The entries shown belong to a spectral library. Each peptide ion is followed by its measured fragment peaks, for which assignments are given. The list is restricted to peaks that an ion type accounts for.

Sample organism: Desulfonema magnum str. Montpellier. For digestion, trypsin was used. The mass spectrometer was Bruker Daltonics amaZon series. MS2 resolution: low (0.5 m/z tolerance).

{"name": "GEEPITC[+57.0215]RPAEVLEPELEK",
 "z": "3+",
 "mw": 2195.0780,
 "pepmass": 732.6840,
 "ions": [[1670.9, 100, "y(14)"], [941.4, 74, "y(16)++"], [895.4, 15, "b(16)-H2O++"], [892.9, 19, "y(15)++"], [857.6, 36, "y(7)"], [791.3, 65, "b(14)++"], [785.5, 14, "y(13)++"], [744.4, 41, "y(6)"], [713.8, 13, "y(18)+++"], [670.7, 89, "b(12)++ or y(17)+++"], [665.0, 47, "y(17)-H2O+++ or y(17)-NH3+++"], [615.3, 36, "y(5)"], [556.7, 19, "b(10)++"], [526.3, 18, "b(5)"], [420.3, 22, "y(7)-H2O++"], [372.7, 19, "y(6)++"], [316.0, 9, "b(3)"]]}
Reliability: 99%

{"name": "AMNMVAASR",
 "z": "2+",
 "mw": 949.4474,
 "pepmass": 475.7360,
 "ions": [[776.4, 7, "b(8)"], [759.3, 3, "b(8)-NH3"], [748.5, 83, "y(7)"], [731.3, 2, "y(7)-NH3"], [689.3, 24, "b(7)"], [672.3, 19, "b(7)-NH3"], [634.4, 16, "y(6)"], [618.3, 35, "b(6)"], [601.2, 21, "b(6)-NH3"], [600.4, 3, "b(6)-H2O"], [547.2, 54, "b(5)"], [529.2, 23, "b(5)-H2O"], [519.2, 5, "a(5)"], [503.3, 69, "y(5)"], [486.2, 3, "y(5)-NH3"], [466.8, 71, "prec-H2O++"], [448.2, 44, "b(4)"], [404.3, 100, "y(4)"], [333.2, 63, "y(3)"], [317.2, 13, "b(3)"], [262.1, 28, "y(2)"], [203.0, 11, "y(4)++ or b(2)"], [175.0, 19, "a(2) or y(1)"]]}
Reliability: 99%

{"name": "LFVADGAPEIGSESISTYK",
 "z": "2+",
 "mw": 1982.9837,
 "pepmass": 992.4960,
 "ions": [[1624.9, 16, "y(16)"], [1555.8, 2, "b(16)-H2O"], [1486.9, 9, "b(15)"], [1438.9, 16, "y(14)"], [1310.8, 100, "y(12)"], [1084.7, 14, "y(10)"], [1070.6, 3, "b(11)"], [1013.7, 7, "b(10)"], [984.4, 13, "prec-NH3++"], [971.6, 37, "y(9)"], [914.6, 7, "y(8)"], [900.5, 6, "b(9)"], [862.9, 4, "y(17)++"], [827.6, 2, "y(7)"], [771.5, 2, "b(8)"], [698.5, 7, "y(6)"], [674.4, 49, "b(7)"], [656.4, 14, "b(7)-H2O"], [646.4, 5, "a(7)"], [611.4, 2, "y(5)"], [603.4, 2, "b(6)"], [546.3, 12, "b(5)"], [498.3, 14, "y(4)"], [411.3, 4, "y(3)"], [310.3, 2, "y(2)"]]}
Reliability: 99%